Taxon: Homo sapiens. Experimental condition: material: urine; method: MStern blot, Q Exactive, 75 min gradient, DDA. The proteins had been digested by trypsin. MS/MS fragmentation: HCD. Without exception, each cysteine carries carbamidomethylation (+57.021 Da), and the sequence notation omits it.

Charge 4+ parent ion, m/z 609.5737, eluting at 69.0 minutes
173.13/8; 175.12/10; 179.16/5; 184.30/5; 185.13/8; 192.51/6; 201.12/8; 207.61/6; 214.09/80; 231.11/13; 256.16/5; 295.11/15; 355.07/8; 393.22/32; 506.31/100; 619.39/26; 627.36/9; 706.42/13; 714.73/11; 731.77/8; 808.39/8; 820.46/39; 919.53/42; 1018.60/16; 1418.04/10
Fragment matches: 175.12 y(1) +R | 393.22 y(3) +AF | 506.31 y(4) +L | 619.39 y(5) +I | 706.42 y(6) +S | 820.46 y(7) +N | 919.53 y(8) +V | 1018.60 y(9) +V | 295.11 b(2) +FM(+15.99) | 231.11 b(2)-CH4SO | 173.13 internal-SI-CO | 185.13 internal-LA | 201.12 internal-SI
Likeliest peptide: FM(+15.99)EDTAAEKLHKVVNSILAFR
Reliability: 0.90
Elemental formula: C109H175N29O32S; Matched intensity: 67%; Protein match: Aminoacylase-1 (ACY1, Q03154); Location: 210-230; Taxon: Homo sapiens; Residues whose order the peaks leave open: F1-M2, E3-K12, A19-F20